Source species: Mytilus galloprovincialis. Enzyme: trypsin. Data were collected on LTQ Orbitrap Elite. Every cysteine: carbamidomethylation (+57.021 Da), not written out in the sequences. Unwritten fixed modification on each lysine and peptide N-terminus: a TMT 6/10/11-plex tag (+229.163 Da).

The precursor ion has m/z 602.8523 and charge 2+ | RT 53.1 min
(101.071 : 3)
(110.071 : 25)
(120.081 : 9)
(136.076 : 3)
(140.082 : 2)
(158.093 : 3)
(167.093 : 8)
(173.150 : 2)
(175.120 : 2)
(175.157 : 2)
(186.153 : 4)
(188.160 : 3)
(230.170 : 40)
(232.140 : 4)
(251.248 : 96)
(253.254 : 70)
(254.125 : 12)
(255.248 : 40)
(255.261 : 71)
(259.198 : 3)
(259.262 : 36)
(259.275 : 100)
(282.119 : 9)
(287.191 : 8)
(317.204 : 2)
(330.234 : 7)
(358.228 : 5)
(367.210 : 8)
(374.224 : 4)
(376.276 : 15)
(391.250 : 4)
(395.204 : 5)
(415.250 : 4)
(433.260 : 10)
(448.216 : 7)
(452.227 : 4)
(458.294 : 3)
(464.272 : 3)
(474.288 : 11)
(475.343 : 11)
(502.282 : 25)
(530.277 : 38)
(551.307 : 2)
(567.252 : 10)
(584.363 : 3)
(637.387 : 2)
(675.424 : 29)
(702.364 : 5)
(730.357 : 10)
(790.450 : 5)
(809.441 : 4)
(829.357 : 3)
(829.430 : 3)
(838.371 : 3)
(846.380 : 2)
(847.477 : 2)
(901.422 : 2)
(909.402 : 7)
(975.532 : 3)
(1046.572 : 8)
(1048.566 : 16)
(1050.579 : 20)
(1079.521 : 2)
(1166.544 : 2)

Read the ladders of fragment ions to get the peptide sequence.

The precursor sits at m/z 602.8523 with charge 2+, so the neutral mass is 1203.690 Da.

y-ion ladder, read starting at the C-terminus, from H2O plus a proton (19.018):
y1 376.276: +357.258 = K(+229.16)
y2 475.343: +99.067 = V
y4 675.424: +200.081 = a gap consistent with A + E
y5 790.450: +115.026 = a gap consistent with D
y6 847.477: +57.027 = G
Interval from the last y ion to the full peptide (MH+): 357.22 = a gap consistent with Q, or A + G, after taking off the terminal +229.16

b fragments, read from the N-terminus, starting with one proton (1.007):
b1 287.191: +286.184 = G with the terminal +229.16
b2 358.228: +71.037 = A
b3 415.250: +57.022 = G
b4 530.277: +115.027 = a gap consistent with D
b6 730.357: +200.080 = a gap consistent with A + E
b7 829.430: +99.073 = V
Gap from the last b ion to MH+ - H2O: 357.26 = K(+229.16)

From these steps alone: GAG<115.027><200.080>VK.

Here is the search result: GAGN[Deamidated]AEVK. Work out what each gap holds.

N[Deamidated] weighs 115.027, for the gap of 115.027.
AE weighs 200.080, for the gap of 200.080.
Peptide mass: 1203.686 Da (calculated).

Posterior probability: 99%
Assignments:
376.28: y1
475.34: y2
675.42: y4
790.45: y5
847.48: y6
287.19: b1
358.23: b2
415.25: b3
530.28: b4
730.36: b6
829.43: b7
259.20: a1
330.23: a2
502.28: a4
702.36: a6
230.17: tag ion